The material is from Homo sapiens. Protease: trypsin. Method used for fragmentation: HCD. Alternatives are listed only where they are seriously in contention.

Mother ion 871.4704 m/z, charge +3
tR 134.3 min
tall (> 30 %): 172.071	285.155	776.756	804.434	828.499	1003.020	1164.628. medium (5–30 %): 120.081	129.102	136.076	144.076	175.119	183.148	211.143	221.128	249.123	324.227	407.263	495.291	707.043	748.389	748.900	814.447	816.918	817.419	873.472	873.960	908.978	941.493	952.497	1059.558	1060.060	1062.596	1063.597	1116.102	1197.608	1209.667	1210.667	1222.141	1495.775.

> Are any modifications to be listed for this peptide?
Yes, the peptide has carbamylation on the N-terminus.

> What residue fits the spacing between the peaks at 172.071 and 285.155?
Gap of 113.084 observed, consistent with residue mass 113.084 for leucine or isoleucine (L/I).

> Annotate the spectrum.
175.119 = y(1) +R | 804.434 = y(8) | 941.493 = y(9) +H | 1197.608 = y(11) +QQ | 1495.775 = y(14) +GLQ | 748.389 = y(14) 2+ | 816.918 = y(15) 2+ +H | 908.978 = y(17) 2+ +AL | 952.497 = y(18) 2+ +S | 1003.020 = y(19) 2+ +T | 1059.558 = y(20) 2+ +L | 1116.102 = y(21) 2+ +L | 1164.628 = y(22) 2+ +P | 776.756 = y(22) 3+ | 814.447 = y(23) 3+ +L | 172.071 = b(1) +(carb)-Q | 285.155 = b(2) +L | 495.291 = b(4) +PL | 144.076 = a(1) | 183.148 = int. LP-CO | 211.143 = int. LP | 324.227 = int. LPL | 120.081 = imm F | 817.419 = y(15) 2+ 13C | 1060.060 = y(20) 2+ 13C

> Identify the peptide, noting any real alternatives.
(carb)-QLPLLTSALHGLQQQHPAFSGVAR
Posterior probability: 0.99